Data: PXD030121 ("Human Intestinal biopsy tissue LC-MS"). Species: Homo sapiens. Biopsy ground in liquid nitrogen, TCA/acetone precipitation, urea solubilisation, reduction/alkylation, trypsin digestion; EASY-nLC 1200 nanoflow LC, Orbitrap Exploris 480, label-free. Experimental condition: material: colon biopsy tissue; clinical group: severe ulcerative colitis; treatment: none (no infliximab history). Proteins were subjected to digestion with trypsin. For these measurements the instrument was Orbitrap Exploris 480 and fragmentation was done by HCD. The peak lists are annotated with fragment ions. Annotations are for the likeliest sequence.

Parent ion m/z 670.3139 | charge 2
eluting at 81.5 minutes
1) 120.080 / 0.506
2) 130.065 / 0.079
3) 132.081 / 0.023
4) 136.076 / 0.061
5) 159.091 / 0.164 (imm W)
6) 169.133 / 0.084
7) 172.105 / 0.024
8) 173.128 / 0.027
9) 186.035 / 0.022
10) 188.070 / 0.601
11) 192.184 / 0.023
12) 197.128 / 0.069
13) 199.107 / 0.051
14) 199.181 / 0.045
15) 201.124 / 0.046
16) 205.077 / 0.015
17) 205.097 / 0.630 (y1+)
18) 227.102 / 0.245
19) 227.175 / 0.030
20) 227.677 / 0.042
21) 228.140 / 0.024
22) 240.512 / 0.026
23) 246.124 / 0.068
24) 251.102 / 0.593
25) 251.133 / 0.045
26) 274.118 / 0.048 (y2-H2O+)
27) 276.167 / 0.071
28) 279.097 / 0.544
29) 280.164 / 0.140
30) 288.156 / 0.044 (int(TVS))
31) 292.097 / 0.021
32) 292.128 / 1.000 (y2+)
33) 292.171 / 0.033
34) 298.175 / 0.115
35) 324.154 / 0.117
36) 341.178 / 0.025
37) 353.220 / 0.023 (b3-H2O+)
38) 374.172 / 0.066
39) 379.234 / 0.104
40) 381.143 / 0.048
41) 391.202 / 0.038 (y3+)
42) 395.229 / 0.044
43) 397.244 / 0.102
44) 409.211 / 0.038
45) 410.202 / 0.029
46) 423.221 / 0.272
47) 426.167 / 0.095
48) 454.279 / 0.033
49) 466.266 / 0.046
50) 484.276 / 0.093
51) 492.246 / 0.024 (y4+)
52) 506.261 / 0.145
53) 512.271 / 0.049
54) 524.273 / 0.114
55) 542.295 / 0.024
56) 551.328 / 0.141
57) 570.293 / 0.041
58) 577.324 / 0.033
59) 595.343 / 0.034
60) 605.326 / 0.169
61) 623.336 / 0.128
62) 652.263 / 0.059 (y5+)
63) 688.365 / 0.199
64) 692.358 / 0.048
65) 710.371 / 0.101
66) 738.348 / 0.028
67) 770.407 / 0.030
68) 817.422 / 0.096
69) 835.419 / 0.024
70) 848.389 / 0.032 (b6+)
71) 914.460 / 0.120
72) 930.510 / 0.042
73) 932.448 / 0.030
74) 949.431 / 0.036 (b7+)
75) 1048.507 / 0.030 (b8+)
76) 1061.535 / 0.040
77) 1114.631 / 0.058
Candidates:
* ELKMWC[+57.0215]TVSW (prob. 90%)
Molecular formula: C61H90N14O16S2 | Monoisotopic mass: 1338.6101 Da | Intensity explained: 25% | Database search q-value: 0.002 | From protein: Enhancer of mRNA-decapping protein 4 (EDC4, Q6P2E9) | Position in protein: 379-388 | Organism: Homo sapiens | Observed mass: 1338.613 Da | Termini: one end was not made by the enzyme | Stretches of unproven order: E1-W5